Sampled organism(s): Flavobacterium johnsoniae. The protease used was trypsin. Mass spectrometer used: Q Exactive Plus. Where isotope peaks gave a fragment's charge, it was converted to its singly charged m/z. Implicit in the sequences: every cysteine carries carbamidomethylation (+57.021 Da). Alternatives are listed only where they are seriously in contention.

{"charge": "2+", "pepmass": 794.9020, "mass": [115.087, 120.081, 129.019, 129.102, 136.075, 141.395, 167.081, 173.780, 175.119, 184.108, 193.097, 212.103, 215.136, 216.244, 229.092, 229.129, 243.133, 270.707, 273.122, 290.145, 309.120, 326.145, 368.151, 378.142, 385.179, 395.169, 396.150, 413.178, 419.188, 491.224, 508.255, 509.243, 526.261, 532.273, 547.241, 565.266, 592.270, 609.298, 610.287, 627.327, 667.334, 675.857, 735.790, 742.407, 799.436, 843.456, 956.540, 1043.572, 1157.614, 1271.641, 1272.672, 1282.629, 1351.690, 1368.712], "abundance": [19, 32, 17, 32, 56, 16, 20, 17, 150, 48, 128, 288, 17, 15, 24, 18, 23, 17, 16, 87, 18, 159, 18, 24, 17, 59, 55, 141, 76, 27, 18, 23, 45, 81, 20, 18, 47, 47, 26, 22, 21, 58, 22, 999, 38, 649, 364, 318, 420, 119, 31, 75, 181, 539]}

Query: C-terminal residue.
The residue is arginine (R).

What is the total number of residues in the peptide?
The peptide has 14 residues.

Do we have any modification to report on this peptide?
The answer is no.

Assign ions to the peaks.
[(136.075, "imm. Y"), (175.119, "y1"), (184.108, "PN-CO internal"), (193.097, "a2"), (212.103, "PN internal"), (229.092, "NN internal"), (243.133, "IE internal"), (273.122, "y2-NH3"), (290.145, "y2"), (326.145, "PNN internal"), (413.178, "PNNS internal"), (419.188, "y3"), (526.261, "PNNSL internal"), (532.273, "y4"), (627.327, "y11-H2O++"), (675.857, "y12-H2O++"), (742.407, "y6"), (843.456, "y7"), (956.540, "y8"), (1043.572, "y9"), (1157.614, "y10"), (1282.629, "b12-NH3"), (1351.690, "y12-NH3"), (1368.712, "y12")]

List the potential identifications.
GYPNNSLTPIIEDR, probability 99%

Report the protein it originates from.
Beta-barrel assembly machine subunit BamA (SAMN05444388_101222, A0A1M5G2H4), residues 793 to 806.